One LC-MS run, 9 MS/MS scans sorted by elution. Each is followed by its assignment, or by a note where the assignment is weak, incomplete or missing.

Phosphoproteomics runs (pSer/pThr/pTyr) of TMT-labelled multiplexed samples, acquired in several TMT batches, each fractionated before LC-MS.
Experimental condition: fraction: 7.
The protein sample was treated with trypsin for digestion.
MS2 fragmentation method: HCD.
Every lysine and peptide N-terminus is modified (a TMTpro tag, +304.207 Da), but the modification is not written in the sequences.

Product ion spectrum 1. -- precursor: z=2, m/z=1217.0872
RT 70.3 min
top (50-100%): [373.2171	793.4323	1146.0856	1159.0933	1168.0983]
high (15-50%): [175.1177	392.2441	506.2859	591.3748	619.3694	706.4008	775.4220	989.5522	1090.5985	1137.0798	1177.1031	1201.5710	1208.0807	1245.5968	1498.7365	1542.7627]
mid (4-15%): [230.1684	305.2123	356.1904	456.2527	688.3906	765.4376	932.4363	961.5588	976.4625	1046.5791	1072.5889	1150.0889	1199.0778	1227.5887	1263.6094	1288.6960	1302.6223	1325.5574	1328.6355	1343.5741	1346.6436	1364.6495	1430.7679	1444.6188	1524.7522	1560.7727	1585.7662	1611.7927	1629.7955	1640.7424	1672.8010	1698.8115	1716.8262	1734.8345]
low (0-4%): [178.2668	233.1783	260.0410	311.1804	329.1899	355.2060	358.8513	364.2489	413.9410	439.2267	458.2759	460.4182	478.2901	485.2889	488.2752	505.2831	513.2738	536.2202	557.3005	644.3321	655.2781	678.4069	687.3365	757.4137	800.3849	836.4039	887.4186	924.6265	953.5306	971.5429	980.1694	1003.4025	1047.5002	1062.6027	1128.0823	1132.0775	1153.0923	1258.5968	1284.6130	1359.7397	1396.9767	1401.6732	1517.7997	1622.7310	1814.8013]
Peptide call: SNISSPVTPTAASSSSTT[Phospho]PTR - 0.98
Monoisotopic mass: 2432.1757 Da
Fragment annotation: 373.2171 is y3, 1168.0983 is prec-H3PO4++, 793.4323 is b5, 619.3694 is b3, 706.4008 is b4, 506.2859 is b2, 1090.5985 is b8, 989.5522 is b7, 775.4220 is b5-H2O, 591.3748 is a3, 1542.7627 is y16-H3PO4, 1245.5968 is y13-H3PO4, 175.1177 is y1, 1208.0807 is prec-H2O++, 392.2441 is b1, 765.4376 is a5, 1343.5741 is y13, 1716.8262 is y18-H3PO4, 1346.6436 is y14-H3PO4, 456.2527 is y4-H3PO4, 961.5588 is a7, 1629.7955 is y17-H3PO4, 1072.5889 is b8-H2O, 356.1904 is y3-NH3, 1640.7424 is y16, 688.3906 is b4-H2O, 305.2123 is whole tag, 1288.6960 is b10, 1430.7679 is b12, 1325.5574 is y13-H2O, 976.4625 is y10-H3PO4, 1444.6188 is y14, 1359.7397 is b11, 1814.8013 is y18, 1062.6027 is a8, 478.2901 is a2, 1622.7310 is y16-H2O, 1047.5002 is y11-H3PO4, 678.4069 is a4, 1003.4025 is y9, 355.2060 is y3-H2O, 1517.7997 is b13, 364.2489 is a1, 971.5429 is b7-H2O, 644.3321 is y6-H3PO4, 488.2752 is b2-H2O, 557.3005 is y5-H3PO4, 536.2202 is y4-H2O, 655.2781 is y5

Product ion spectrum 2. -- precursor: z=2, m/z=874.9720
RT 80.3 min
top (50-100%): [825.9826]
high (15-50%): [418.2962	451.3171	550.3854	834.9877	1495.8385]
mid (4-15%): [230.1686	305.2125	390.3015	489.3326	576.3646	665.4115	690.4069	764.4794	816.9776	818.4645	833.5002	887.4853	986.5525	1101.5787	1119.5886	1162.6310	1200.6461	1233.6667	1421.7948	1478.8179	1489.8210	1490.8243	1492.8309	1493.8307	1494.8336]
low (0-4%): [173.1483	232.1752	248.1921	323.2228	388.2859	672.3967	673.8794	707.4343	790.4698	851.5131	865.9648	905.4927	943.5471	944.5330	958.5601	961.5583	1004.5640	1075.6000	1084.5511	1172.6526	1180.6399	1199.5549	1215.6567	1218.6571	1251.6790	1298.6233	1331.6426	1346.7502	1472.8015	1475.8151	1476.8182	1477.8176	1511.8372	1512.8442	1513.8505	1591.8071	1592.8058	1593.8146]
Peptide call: IASNQS[Phospho]VDVK - 0.99
Monoisotopic mass: 1747.9367 Da
Fragment annotation: 825.9826 is prec-H3PO4++, 418.2962 is b1, 451.3171 is y1, 550.3854 is y2, 1101.5787 is b8-H3PO4, 489.3326 is b2, 1233.6667 is y9-H3PO4, 665.4115 is y3, 305.2125 is whole tag, 390.3015 is a1, 887.4853 is b6-H3PO4, 818.4645 is b5, 690.4069 is b4, 764.4794 is y4, 1162.6310 is y8-H3PO4, 986.5525 is b7-H3PO4, 1200.6461 is b9-H3PO4, 833.5002 is y5-H3PO4, 576.3646 is b3, 961.5583 is y6-H3PO4, 865.9648 is prec-H2O++, 1075.6000 is y7-H3PO4, 1199.5549 is b8, 790.4698 is a5, 1298.6233 is b9, 1331.6426 is y9, 672.3967 is b4-H2O

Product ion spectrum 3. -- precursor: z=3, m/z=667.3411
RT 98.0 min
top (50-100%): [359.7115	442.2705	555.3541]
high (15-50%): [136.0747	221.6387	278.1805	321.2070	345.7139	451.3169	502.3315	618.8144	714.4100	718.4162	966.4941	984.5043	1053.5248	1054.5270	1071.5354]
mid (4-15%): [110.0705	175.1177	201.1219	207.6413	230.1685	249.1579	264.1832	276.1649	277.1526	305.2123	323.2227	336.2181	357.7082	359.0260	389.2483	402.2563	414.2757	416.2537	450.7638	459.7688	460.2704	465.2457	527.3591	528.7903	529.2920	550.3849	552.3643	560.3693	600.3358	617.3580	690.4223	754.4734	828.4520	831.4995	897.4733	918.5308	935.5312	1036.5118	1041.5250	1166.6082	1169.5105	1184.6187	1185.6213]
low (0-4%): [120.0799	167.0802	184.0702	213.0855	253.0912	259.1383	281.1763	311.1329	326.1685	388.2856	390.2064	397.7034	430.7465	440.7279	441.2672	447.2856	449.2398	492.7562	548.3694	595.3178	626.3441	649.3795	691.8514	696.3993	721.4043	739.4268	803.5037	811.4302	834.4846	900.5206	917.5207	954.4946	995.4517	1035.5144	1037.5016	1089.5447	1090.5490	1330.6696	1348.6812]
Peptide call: HLYISSS[Phospho]NPDLITR - 0.98
Monoisotopic mass: 1999.0100 Da
Fragment annotation: 442.2705 is b1, 555.3541 is b2, 359.7115 is b3++, 136.0747 is imm(Y), 278.1805 is b2++, 714.4100 is y6, 718.4162 is b3, 502.3315 is y4, 1071.5354 is y10-H3PO4, 221.6387 is b1++, 984.5043 is y9-H3PO4, 416.2537 is b4++, 450.7638 is b5-H2O++, 276.1649 is y2, 831.4995 is b4, 175.1177 is y1, 357.7082 is y6++, 897.4733 is y8-H3PO4, 249.1579 is int LY-CO, 828.4520 is y7, 414.2757 is a1, 1185.6213 is y11-H3PO4 isotope, 617.3580 is y5, 1184.6187 is y11-H3PO4, 460.2704 is b5++ isotope, 459.7688 is b5++, 389.2483 is y3, 527.3591 is a2, 690.4223 is a3, 305.2123 is whole tag, 1169.5105 is y10, 110.0705 is imm(H), 277.1526 is int LY, 600.3358 is y5-NH3, 201.1219 is int IS, 918.5308 is b5, 326.1685 is int PDL, 213.0855 is int PD, 259.1383 is y2-NH3, 995.4517 is y8, 449.2398 is y8-H3PO4++, 492.7562 is y9-H3PO4++, 900.5206 is b5-H2O, 803.5037 is a4, 811.4302 is y7-NH3, 696.3993 is y6-H2O

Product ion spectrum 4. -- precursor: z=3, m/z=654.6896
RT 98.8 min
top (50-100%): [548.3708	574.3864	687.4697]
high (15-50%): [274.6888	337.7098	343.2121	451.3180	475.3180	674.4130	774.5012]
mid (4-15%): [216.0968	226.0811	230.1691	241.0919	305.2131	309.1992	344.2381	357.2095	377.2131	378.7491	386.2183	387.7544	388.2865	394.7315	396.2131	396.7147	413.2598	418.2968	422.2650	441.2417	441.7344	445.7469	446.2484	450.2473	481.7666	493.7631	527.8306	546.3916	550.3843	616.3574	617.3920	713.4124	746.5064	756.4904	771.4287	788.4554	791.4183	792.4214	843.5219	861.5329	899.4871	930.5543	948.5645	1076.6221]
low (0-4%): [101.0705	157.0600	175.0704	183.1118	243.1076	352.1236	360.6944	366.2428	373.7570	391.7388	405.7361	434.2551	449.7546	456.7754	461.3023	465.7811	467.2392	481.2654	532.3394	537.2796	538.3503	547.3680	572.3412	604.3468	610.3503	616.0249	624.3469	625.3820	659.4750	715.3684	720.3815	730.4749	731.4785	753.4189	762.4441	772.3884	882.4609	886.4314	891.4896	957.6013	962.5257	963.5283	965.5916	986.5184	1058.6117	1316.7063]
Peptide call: LGVLSSSQNGS[Phospho]PK - 0.99
Monoisotopic mass: 1961.0480 Da
Fragment annotation: 548.3708 is y2, 574.3864 is b3, 687.4697 is b4, 451.3180 is y1, 674.4130 is y4-H3PO4, 774.5012 is b5, 274.6888 is y2++, 337.7098 is y4-H3PO4++, 475.3180 is b2, 418.2968 is b1, 861.5329 is b6, 617.3920 is y3-H3PO4, 843.5219 is b6-H2O, 756.4904 is b5-H2O, 746.5064 is a5, 788.4554 is y5-H3PO4, 357.2095 is int GVLS, 930.5543 is b7-H2O, 948.5645 is b7, 546.3916 is a3, 309.1992 is y3-H3PO4++, 1076.6221 is b8, 305.2131 is whole tag, 394.7315 is y5-H3PO4++, 216.0968 is int SQ, 1058.6117 is b8-H2O, 101.0705 is imm(Q), 772.3884 is y4, 175.0704 is int SS, 157.0600 is int SS-H2O, 243.1076 is int QN, 715.3684 is y3, 886.4314 is y5, 1316.7063 is b11-H3PO4, 659.4750 is a4

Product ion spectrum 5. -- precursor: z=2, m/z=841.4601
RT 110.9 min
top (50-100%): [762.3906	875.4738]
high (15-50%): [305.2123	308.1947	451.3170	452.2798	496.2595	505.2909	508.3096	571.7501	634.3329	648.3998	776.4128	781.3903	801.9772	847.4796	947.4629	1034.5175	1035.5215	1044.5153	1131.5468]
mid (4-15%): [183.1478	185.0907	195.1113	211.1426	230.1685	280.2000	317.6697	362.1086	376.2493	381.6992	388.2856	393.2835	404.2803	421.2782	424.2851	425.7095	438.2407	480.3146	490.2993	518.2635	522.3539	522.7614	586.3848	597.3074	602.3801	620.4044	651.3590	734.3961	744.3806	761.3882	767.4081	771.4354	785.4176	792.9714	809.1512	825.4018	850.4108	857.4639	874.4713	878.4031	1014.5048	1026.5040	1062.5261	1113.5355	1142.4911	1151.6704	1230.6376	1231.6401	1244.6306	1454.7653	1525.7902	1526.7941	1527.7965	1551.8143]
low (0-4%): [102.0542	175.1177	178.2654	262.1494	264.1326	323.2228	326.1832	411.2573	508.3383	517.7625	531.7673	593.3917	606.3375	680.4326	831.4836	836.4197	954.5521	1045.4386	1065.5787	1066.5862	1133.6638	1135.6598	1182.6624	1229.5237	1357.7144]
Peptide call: FPVPTY[Phospho]AAK - 0.75; or another sequence or form - 0.25
Fragment annotation: 452.2798 is b1, 1035.5215 is y6 isotope, 1034.5175 is y6, 648.3998 is b3, 451.3170 is y1, 305.2123 is whole tag, 424.2851 is a1, 1230.6376 is y8, 522.3539 is y2, 620.4044 is a3, 593.3917 is y3, 517.7625 is y6++, 836.4197 is y4

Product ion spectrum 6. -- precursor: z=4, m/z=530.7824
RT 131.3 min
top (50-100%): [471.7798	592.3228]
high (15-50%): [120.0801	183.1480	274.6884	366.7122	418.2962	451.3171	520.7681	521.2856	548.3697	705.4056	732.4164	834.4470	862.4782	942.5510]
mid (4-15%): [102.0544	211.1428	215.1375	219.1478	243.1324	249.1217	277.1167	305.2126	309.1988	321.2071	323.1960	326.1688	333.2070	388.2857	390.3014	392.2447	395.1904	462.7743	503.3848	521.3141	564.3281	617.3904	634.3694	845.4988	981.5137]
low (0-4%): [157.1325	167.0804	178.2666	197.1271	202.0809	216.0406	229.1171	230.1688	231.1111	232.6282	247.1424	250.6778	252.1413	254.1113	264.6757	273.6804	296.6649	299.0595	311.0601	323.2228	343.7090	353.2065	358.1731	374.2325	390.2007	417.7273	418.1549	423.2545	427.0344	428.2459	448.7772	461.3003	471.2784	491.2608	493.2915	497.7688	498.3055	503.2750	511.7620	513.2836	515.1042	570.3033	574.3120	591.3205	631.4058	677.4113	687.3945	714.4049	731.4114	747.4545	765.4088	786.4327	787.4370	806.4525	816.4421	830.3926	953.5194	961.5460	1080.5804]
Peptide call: SEALEFVPIDS[Phospho]PK - 0.99
Monoisotopic mass: 2119.1099 Da
Fragment annotation: 592.3228 is b3, 471.7798 is y6-H3PO4++, 732.4164 is y4-H3PO4, 521.2856 is b2, 705.4056 is b4, 834.4470 is b5, 183.1480 is int PI-CO, 366.7122 is y4-H3PO4++, 120.0801 is imm(F), 548.3697 is y2, 451.3171 is y1, 520.7681 is y6++, 942.5510 is y6-H3PO4, 274.6884 is y2++, 211.1428 is int PI, 981.5137 is b6, 102.0544 is imm(E), 564.3281 is a3, 277.1167 is int EF, 521.3141 is y7-H3PO4++, 305.2126 is whole tag, 309.1988 is y3-H3PO4++, 392.2447 is b1, 219.1478 is int FV-CO, 326.1688 is int PID, 617.3904 is y3-H3PO4, 249.1217 is int EF-CO, 243.1324 is int LE, 845.4988 is y5-H3PO4, 215.1375 is int LE-CO, 677.4113 is a4, 1080.5804 is b7, 493.2915 is a2, 574.3120 is b3-H2O, 247.1424 is int FV, 197.1271 is int VP, 830.3926 is y4, 229.1171 is int ID, 390.2007 is int LEF, 806.4525 is a5, 503.2750 is b2-H2O, 423.2545 is y5-H3PO4++, 953.5194 is a6, 570.3033 is y7++, 511.7620 is y6-H2O++, 687.3945 is b4-H2O, 816.4421 is b5-H2O

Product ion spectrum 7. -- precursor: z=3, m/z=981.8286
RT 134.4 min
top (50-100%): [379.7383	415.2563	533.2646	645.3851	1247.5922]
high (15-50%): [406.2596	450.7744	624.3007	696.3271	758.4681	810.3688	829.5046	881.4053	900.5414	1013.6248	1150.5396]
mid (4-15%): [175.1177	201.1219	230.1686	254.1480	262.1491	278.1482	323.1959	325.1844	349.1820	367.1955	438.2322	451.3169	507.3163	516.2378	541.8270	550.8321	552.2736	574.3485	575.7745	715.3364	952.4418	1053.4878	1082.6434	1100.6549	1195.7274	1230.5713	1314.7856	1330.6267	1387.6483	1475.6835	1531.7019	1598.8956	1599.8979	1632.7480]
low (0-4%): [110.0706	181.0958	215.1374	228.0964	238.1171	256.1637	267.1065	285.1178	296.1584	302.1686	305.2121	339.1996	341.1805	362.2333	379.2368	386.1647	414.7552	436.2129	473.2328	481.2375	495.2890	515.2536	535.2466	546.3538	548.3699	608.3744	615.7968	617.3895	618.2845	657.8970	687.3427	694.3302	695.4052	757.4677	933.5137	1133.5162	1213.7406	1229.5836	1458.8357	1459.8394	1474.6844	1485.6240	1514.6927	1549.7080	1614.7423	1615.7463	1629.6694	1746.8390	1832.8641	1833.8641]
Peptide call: TPAALAALSLTGSGT[Phospho]PPTAANYPSSSR - 0.99
Monoisotopic mass: 2942.4711 Da
Fragment annotation: 1247.5922 is y12, 533.2646 is y5, 645.3851 is b4, 900.5414 is b7, 624.3007 is y12++, 406.2596 is b1, 829.5046 is b6, 758.4681 is b5, 1013.6248 is b8, 1150.5396 is y11, 881.4053 is y8, 810.3688 is y7, 696.3271 is y6, 952.4418 is y9, 574.3485 is b3, 1100.6549 is b9, 1599.8979 is b15-H3PO4 isotope, 1082.6434 is b9-H2O, 1531.7019 is y16-H3PO4, 1330.6267 is y13-H3PO4, 1387.6483 is y14-H3PO4, 1598.8956 is b15-H3PO4, 1195.7274 is b10-H2O, 1632.7480 is y17-H3PO4, 1230.5713 is y12-NH3, 1053.4878 is y10, 175.1177 is y1, 575.7745 is y11++, 552.2736 is int PPTAAN, 1314.7856 is b11, 438.2322 is int PPTAA, 349.1820 is y3, 278.1482 is int PPT-H2O, 1475.6835 is y15-H3PO4 isotope, 201.1219 is int LS, 516.2378 is y5-NH3, 262.1491 is y2, 367.1955 is int PPTA, 296.1584 is int PPT, 1833.8641 is y19-H3PO4 isotope, 1229.5836 is y12-H2O, 495.2890 is int PAALAA, 515.2536 is y5-H2O, 305.2121 is whole tag, 436.2129 is y4, 546.3538 is a3, 1474.6844 is y15-H3PO4, 694.3302 is y14-H3PO4++, 302.1686 is int SLT, 1133.5162 is y11-NH3, 1832.8641 is y19-H3PO4, 1213.7406 is b10, 256.1637 is int AAL, 617.3895 is a4, 215.1374 is int LT, 1459.8394 is b13 isotope, 341.1805 is int PTAA, 1629.6694 is y16, 618.2845 is int PTAANY, 1485.6240 is y14, 1458.8357 is b13

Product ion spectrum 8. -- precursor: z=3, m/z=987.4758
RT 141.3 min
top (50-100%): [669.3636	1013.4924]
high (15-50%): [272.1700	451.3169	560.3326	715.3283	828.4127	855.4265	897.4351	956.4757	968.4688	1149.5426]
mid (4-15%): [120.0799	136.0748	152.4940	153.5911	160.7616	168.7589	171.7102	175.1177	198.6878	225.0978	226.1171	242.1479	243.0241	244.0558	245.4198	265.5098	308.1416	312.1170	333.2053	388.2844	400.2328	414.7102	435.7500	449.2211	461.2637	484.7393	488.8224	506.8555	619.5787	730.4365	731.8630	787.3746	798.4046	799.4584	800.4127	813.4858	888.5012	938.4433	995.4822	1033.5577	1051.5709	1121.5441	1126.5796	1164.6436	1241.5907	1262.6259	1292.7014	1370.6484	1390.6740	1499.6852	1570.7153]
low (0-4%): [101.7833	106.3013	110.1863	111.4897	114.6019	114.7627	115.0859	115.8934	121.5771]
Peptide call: SS[Phospho]VGLSAYLQAEEDLGTGEPGSGVPR - 0.70; or S[Phospho]SVGLSAYLQAEEDLGTGEPGSGVPR - 0.30
Too few site-determining ions to place the modification firmly.
Fragment annotation, taking the likeliest candidate: 669.3636 is y7, 1013.4924 is y11, 272.1700 is y2, 1149.5426 is b8, 855.4265 is y9, 828.4127 is b5, 956.4757 is y10, 968.4688 is b7-H2O, 897.4351 is b6-H2O, 715.3283 is b4, 560.3326 is b3-H3PO4, 1126.5796 is y12, 136.0748 is imm(Y), 1262.6259 is b9, 175.1177 is y1, 1164.6436 is b9-H3PO4, 995.4822 is y11-H2O, 798.4046 is y8, 1390.6740 is b10, 242.1479 is int LQ, 888.5012 is b7-H3PO4, 1499.6852 is y15, 1370.6484 is y14, 1121.5441 is a8, 730.4365 is b5-H3PO4, 1051.5709 is b8-H3PO4, 461.2637 is b2-H3PO4, 1570.7153 is y16, 1292.7014 is b10-H3PO4, 800.4127 is a5

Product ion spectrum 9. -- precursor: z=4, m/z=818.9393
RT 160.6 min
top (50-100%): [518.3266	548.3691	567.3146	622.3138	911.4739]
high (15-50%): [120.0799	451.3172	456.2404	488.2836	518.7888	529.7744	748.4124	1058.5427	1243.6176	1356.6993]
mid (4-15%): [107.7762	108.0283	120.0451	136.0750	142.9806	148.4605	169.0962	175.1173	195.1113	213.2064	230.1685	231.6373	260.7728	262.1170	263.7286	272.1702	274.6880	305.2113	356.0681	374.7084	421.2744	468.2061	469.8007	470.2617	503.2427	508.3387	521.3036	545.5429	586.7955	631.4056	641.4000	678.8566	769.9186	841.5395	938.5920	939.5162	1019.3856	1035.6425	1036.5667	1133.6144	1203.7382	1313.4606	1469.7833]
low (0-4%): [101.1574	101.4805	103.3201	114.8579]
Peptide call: EGSGLYFNAIISTSNIPAPPPIT[Phospho]PK - 0.98
Monoisotopic mass: 3271.7391 Da
Fragment annotation: 567.3146 is y7++, 518.3266 is y7-H3PO4++, 548.3691 is y2, 911.4739 is b6, 748.4124 is b5, 451.3172 is y1, 1243.6176 is b9, 120.0799 is imm(F), 518.7888 is y6++, 1356.6993 is b10, 1058.5427 is b7, 421.2744 is y5-H3PO4++, 841.5395 is y5-H3PO4, 1469.7833 is b11, 1035.6425 is y7-H3PO4, 1203.7382 is y9-H3PO4, 469.8007 is y6-H3PO4++, 136.0750 is imm(Y), 939.5162 is y5, 262.1170 is int FN, 274.6880 is y2++, 631.4056 is y3-H3PO4, 938.5920 is y6-H3PO4, 1036.5667 is y6, 305.2113 is whole tag, 470.2617 is y5++, 1133.6144 is y7, 169.0962 is int PA, 195.1113 is int PP